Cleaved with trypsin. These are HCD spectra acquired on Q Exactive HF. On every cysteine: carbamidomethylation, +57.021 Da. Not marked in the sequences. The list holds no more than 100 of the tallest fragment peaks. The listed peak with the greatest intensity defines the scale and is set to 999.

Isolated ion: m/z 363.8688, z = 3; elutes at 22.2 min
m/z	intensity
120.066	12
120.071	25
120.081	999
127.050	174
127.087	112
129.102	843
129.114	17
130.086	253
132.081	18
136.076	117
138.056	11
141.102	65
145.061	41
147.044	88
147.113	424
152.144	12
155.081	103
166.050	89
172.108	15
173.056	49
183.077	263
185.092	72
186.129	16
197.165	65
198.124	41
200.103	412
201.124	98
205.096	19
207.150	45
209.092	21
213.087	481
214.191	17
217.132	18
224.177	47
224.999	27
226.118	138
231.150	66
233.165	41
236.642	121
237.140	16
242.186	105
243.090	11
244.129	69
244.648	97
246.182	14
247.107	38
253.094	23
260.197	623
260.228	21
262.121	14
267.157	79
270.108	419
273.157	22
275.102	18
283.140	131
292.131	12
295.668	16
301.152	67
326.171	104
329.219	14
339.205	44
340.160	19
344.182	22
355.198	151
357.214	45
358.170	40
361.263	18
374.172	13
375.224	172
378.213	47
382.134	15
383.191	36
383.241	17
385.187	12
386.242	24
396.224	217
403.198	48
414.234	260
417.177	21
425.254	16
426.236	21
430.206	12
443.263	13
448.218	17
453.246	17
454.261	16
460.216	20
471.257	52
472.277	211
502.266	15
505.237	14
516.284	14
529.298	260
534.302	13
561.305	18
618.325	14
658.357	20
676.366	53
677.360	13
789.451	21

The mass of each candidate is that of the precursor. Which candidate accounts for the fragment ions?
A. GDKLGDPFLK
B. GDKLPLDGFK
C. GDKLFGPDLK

C
Compare the matched b and y ions: 8 for A, 6 for B and 13 for C.

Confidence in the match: near certain
Peaks accounted for:
120.081: imm F
129.102: y1-H2O
260.197: y2
213.087: PD internal
147.113: y1
270.108: GPD internal
529.298: y5
414.234: b4
130.086: y1-NH3
396.224: b4-H2O
472.277: y4
375.224: y3
283.140: b3-H2O
236.642: y4 2+
127.087: GP-CO internal
242.186: y2-H2O
326.171: PDL internal
155.081: GP internal
185.092: PD-CO internal
244.129: DK internal
301.152: b3
676.366: y6
173.056: b2
357.214: y3-H2O
145.061: a2
383.191: GPDL internal
386.242: a4
273.157: a3
789.451: y7
417.177: FGPD internal
658.357: y6-H2O
205.096: FG internal
561.305: b5
618.325: b6